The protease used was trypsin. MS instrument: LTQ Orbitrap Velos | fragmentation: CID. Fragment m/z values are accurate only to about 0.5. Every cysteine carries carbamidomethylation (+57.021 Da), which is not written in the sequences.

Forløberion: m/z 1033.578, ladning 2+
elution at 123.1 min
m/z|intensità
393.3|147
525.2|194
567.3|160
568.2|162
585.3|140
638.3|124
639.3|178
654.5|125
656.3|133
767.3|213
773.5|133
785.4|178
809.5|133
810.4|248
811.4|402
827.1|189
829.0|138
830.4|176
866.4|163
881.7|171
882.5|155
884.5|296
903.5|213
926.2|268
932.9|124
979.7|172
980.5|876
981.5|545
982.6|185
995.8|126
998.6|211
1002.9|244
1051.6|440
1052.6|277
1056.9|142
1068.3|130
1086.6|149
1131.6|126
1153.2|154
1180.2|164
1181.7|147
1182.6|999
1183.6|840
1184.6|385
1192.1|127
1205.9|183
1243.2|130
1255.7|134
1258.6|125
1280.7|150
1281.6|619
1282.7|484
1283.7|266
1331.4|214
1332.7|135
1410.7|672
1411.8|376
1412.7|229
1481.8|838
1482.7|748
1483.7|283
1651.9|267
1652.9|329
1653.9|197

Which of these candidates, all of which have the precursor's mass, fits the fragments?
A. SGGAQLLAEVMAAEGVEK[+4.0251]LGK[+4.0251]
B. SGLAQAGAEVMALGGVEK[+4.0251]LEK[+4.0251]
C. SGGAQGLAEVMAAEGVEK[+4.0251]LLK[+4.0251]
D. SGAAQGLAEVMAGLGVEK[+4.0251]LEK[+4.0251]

D.

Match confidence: 99%
Matched peaks: 393.3 (y(3)) | 525.2 (y(4)) | 567.3 (b(7)-H2O) | 568.2 (b(7)-NH3) | 585.3 (b(7)) | 638.3 (b(8)-H2O) | 639.3 (b(8)-NH3) | 654.5 (y(5)) | 656.3 (b(8)) | 767.3 (b(9)-H2O) | 785.4 (b(9)) | 810.4 (y(7)) | 866.4 (b(10)-H2O) | 884.5 (b(10)) | 926.2 (y(18)^2) | 980.5 (y(9)) | 981.5 (y(9) isotope) | 1051.6 (y(10)) | 1052.6 (y(10) isotope) | 1086.6 (b(12)) | 1182.6 (y(11)) | 1183.6 (y(11) isotope) | 1281.6 (y(12)) | 1282.7 (y(12) isotope) | 1410.7 (y(13)) | 1411.8 (y(13) isotope) | 1481.8 (y(14)) | 1482.7 (y(14) isotope) | 1651.9 (y(16)) | 1652.9 (y(16) isotope)